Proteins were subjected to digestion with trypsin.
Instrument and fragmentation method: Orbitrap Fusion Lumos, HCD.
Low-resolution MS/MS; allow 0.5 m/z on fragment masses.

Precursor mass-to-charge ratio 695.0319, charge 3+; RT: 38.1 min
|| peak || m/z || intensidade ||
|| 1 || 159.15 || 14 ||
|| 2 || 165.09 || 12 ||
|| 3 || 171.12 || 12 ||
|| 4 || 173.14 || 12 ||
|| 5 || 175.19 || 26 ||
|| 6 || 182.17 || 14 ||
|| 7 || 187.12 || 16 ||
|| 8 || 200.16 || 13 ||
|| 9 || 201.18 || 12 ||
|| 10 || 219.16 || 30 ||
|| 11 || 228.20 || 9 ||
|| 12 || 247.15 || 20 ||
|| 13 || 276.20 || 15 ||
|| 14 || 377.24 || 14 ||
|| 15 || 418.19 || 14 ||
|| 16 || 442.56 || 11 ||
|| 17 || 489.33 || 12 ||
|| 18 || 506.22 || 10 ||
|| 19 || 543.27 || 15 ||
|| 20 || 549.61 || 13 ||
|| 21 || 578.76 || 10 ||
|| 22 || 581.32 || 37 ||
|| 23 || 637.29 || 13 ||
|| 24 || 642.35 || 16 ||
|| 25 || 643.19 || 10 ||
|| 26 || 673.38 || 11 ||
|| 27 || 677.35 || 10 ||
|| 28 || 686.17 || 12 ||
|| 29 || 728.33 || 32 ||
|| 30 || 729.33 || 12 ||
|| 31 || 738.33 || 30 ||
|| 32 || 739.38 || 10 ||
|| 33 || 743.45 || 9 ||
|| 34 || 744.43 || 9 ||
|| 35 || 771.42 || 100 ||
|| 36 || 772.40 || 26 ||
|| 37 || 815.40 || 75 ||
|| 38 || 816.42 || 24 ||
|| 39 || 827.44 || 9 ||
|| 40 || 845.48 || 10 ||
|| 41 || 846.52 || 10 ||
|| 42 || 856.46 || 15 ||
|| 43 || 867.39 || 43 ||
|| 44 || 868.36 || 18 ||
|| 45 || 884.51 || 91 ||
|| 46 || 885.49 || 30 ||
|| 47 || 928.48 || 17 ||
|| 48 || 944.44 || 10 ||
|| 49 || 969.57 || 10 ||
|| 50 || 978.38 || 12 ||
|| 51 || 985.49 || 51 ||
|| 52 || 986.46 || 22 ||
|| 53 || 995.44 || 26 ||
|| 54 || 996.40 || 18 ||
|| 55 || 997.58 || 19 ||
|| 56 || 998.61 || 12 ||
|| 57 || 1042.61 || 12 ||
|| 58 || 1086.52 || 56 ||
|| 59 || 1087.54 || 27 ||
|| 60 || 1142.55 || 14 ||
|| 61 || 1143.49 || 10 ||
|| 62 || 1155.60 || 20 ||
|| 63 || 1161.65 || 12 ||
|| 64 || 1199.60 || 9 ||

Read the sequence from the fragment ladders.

Precursor m/z 695.0319, charge 3+, neutral mass 2082.074 Da.

Beginning at water plus a proton (19.018), read the y ions from the C-terminus:
y1 175.19: +156.17 = R
y3 418.19: +243.00 = perhaps D + K/Q, or E + N, or G + W, or R + S (order unknown)
y4 581.32: +163.13 = Y
y5 728.33: +147.01 = F
y6 815.40: +87.07 = S
y7 928.48: +113.08 = L/I
y8 985.49: +57.01 = G
y9 1086.52: +101.03 = T
y10 1199.60: +113.08 = L/I
From the last y ion up to MH+: 883.48 = a gap that this step does not resolve

b series (read from the N-terminus; start 1.007, a proton):
b2 228.20: +227.19 = perhaps A + R, or K/Q + V, or L/I + N (order unknown)
b? 543.27: +315.07 = perhaps E + W (order unknown)
b? 642.35: +99.08 = V
b? 771.42: +129.07 = E
b? 884.51: +113.09 = L/I
b? 997.58: +113.07 = L/I
b? 1155.60: +158.02 = perhaps A + S, or G + T (order unknown)

What the steps support is (227.19 Da)(315.07 Da)VELLTGLSFY(243.00 Da)R; they leave the rest open. Read L as L or I.

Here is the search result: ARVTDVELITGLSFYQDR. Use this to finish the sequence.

227.19 Da is AR, whose residues add up to 227.138.
315.07 Da is VTD, whose residues add up to 315.143.
243.00 Da is QD, whose residues add up to 243.086.
Total: 2082.075 Da calculated, 2082.074 Da from the precursor.

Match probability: 0.99
Identified fragments:
- 175.19: y1+
- 200.16: a2+
- 228.20: b2+
- 418.19: y3+
- 543.27: b5+
- 581.32: y4+
- 642.35: b6+
- 728.33: y5+
- 729.33: y5+ iso1
- 771.42: b7+
- 772.40: b7+ iso1
- 815.40: y6+
- 816.42: y6+ iso1
- 856.46: a8+
- 867.39: b8-NH3+
- 868.36: b8-NH3+ iso1
- 884.51: b8+
- 885.49: b8+ iso1
- 928.48: y7+
- 985.49: y8+
- 986.46: y8+ iso1
- 997.58: b9+
- 998.61: b9+ iso1
- 1086.52: y9+
- 1087.54: y9+ iso1
- 1155.60: b11+
- 1199.60: y10+